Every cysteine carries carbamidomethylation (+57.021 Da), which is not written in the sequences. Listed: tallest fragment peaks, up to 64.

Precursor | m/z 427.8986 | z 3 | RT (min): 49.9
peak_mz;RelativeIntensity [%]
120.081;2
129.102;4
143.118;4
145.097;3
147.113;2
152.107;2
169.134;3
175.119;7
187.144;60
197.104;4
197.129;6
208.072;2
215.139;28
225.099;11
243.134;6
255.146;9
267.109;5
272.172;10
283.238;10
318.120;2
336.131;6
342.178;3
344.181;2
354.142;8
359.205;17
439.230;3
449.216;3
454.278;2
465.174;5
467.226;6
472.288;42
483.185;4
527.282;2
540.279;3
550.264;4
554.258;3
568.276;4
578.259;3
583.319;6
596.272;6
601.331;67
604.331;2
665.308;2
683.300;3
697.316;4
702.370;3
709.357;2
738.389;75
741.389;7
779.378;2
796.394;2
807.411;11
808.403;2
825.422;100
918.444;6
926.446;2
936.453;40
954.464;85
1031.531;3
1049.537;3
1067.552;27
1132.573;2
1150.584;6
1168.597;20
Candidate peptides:
#1 ITLESHELSPR (confidence 0.99)
Elemental formula: C55H92N16O19; Bond coverage: 10 of 10; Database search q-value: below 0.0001
Assigned peaks: 175.119 y1 | 272.172 y2 | 359.205 y3 | 472.288 y4 | 601.331 y5 | 738.389 y6 | 825.422 y7 | 954.464 y8 | 1067.552 y9 | 1168.597 y10 | 215.139 b2 | 255.146 y2-NH3 | 342.178 y3-NH3 | 454.278 y4-H2O | 583.319 y5-H2O | 807.411 y7-H2O | 808.403 y7-NH3 | 936.453 y8-H2O | 1049.537 y9-H2O | 1150.584 y10-H2O | 197.129 b2-H2O | 187.144 a2 | 197.104 SH-CO internal | 225.099 SH internal | 243.134 LE internal | 267.109 HE internal | 336.131 ESH-H2O internal | 344.181 TLE internal | 354.142 ESH internal | 467.226 LESH internal | 483.185 ESHE internal

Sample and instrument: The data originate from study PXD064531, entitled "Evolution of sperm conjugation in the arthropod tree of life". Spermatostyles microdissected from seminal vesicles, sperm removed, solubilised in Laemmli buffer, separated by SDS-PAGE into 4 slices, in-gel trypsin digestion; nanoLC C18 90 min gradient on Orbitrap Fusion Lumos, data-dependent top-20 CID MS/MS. The sample: organism: Cuerna striata; material: spermatostyles (pooled from several males); extract: SDS-PAGE gel slice, in-gel tryptic digest; fraction: gel slice 2. Protease used: trypsin. Mass spectrometer used: Orbitrap Fusion Lumos.